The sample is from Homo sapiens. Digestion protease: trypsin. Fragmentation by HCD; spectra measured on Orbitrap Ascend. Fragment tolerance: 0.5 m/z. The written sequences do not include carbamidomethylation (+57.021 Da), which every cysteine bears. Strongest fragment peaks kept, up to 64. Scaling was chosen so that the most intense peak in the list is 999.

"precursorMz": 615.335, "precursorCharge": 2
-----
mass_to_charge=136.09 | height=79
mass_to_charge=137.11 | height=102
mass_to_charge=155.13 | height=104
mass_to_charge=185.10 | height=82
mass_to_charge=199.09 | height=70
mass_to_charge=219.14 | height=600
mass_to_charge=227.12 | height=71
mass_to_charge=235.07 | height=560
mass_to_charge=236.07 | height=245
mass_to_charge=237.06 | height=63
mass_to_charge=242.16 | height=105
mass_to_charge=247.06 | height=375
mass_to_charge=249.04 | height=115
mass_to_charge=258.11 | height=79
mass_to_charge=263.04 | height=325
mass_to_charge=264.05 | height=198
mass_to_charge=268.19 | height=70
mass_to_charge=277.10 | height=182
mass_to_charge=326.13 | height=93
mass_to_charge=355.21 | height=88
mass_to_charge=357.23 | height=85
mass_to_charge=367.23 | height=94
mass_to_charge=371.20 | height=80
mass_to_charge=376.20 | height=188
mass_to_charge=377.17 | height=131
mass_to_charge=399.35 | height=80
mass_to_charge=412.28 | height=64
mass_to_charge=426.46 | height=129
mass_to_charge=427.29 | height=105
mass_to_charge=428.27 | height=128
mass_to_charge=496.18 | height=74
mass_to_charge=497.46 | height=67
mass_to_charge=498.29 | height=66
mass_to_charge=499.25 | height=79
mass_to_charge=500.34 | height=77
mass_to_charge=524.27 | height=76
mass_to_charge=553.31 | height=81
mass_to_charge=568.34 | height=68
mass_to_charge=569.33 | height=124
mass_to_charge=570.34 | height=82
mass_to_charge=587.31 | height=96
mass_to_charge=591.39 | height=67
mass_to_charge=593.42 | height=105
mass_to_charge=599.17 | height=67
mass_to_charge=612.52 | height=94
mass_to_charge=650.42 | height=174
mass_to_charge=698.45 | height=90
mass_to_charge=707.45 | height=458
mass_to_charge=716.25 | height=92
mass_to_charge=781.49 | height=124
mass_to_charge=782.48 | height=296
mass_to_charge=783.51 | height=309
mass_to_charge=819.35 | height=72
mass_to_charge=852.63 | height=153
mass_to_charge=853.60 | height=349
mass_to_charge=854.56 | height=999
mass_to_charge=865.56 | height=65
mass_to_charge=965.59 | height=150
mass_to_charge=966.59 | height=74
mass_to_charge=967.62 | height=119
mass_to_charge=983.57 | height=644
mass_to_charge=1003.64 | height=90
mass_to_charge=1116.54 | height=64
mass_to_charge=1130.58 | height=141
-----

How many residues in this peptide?
The peptide has 11 residues.

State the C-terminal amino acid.
It is lysine (K).

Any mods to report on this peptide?
Yes. Reportable: a heavy SILAC label on K11.

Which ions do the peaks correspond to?
155.13 -> y1 | 268.19 -> y2 | 367.23 -> y3 | 593.42 -> y5 | 650.42 -> y6 | 707.45 -> y7 | 854.56 -> y8 | 983.57 -> y9 | 1130.58 -> y10 | 247.06 -> b2 | 376.20 -> b3 | 137.11 -> y1-18 | 219.14 -> a2

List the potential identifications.
VFEFGGPEVLK(+8)
Certainty: secure, 99%

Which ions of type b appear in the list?
b2 and b3.

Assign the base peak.
At m/z 854.56 the ion is y8, which denotes the last 8 residues (FGGPEVLK), charge 1+.

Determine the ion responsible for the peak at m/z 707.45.
m/z 707.45 is identified as y7, representing the last 7 residues (GGPEVLK), charge 1+.